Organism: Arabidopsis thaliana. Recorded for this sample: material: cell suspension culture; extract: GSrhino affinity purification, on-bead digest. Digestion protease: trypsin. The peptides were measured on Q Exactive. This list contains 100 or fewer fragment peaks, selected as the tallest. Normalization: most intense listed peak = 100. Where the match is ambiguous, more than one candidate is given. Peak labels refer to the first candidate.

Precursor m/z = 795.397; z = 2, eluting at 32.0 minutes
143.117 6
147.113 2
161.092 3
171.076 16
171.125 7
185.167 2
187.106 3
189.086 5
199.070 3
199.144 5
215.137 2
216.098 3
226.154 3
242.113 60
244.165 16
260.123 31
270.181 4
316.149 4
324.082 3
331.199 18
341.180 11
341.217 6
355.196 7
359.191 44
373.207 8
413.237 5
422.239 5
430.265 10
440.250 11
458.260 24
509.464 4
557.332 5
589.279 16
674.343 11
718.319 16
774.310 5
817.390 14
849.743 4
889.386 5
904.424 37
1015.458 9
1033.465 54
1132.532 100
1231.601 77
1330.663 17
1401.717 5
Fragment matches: 147.113 y1 +K | 244.165 y2 +P | 373.207 y3 +E | 589.279 y5 +SE | 718.319 y6 +E | 817.390 y7 +V | 904.424 y8 +S | 1033.465 y9 +E | 1132.532 y10 +V | 1231.601 y11 +V | 1330.663 y12 +V | 1401.717 y13 +A | 189.086 b2 +ST | 260.123 b3 +A | 359.191 b4 +V | 458.260 b5 +V | 557.332 b6 +V | 226.154 y2-H2O | 355.196 y3-H2O | 1015.458 y9-H2O | 171.076 b2-H2O | 242.113 b3-H2O | 341.180 b4-H2O | 440.250 b5-H2O | 161.092 a2 | 331.199 a4 | 430.265 a5 | 187.106 internal SV | 199.144 internal VV | 270.181 internal AVV | 316.149 internal VES
Suggested sequence: STAVVVESVESEEPK
Match confidence: 0.99
Mods: none | Matched intensity: 90% | Cleavages seen: 12 of 14 | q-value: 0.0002 | Precursor neutral mass: 1588.779 Da | Residues whose order the peaks leave open: S1-T2, S11-E12